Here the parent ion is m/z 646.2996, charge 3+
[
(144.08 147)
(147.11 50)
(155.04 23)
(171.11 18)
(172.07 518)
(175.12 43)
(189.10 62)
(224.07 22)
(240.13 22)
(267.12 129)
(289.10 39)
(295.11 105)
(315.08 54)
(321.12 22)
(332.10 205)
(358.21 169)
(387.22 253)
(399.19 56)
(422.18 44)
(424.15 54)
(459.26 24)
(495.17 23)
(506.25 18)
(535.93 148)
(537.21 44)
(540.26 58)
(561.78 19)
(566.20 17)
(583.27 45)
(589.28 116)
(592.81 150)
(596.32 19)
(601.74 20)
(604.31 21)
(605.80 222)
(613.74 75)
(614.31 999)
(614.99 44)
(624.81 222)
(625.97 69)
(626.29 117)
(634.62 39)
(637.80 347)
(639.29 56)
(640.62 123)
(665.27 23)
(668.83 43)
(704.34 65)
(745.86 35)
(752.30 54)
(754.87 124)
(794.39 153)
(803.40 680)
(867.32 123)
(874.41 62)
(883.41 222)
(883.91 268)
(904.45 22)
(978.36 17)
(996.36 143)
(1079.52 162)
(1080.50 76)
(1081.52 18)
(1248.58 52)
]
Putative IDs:
1. [+43.0058]-QC[+57.0215]PTAEKPEQEHTPNK (0.99)
Mods: carbamylation on the N-terminus and carbamidomethylation on C2 | Calculated mass: 1935.8745 Da | Precursor mass error: +1.3 ppm | Explained intensity: 48% | Bond coverage: 11 of 15 | Protein match: Zinc finger protein 106 (ZNF106, Q9H2Y7) | Measured neutral mass: 1935.877 Da
Peak assignments:
m/z 144.08: a_1
m/z 147.11: y_1
m/z 172.07: b_1
m/z 315.08: b_2-NH3
m/z 332.10: b_2
m/z 358.21: y_3
m/z 399.19: PTAE internal
m/z 459.26: y_4
m/z 535.93: y_14+++
m/z 540.26: y_9++
m/z 589.28: y_15+++
m/z 596.32: y_5
m/z 604.31: y_10++
m/z 640.62: p-NH3+++
m/z 668.83: y_11++
m/z 704.34: y_12++
m/z 745.86: y_13-H2O++
m/z 754.87: y_13++
m/z 794.39: y_14-H2O++
m/z 803.40: y_14++
m/z 874.41: y_15-H2O++
m/z 883.41: y_15++
m/z 883.91: y_15++ isotope
m/z 1079.52: y_9

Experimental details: The sample was prepared from Homo sapiens. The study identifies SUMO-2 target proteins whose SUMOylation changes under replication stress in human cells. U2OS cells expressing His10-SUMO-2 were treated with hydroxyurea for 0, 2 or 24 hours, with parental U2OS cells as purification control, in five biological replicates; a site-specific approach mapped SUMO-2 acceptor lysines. Sample conditions: strain: U2OS; treatment: untreated; time: 0 h; extract: His10-SUMO-2 conjugate purification (denaturing). Proteins were digested with trypsin. Peptide fragmentation: HCD.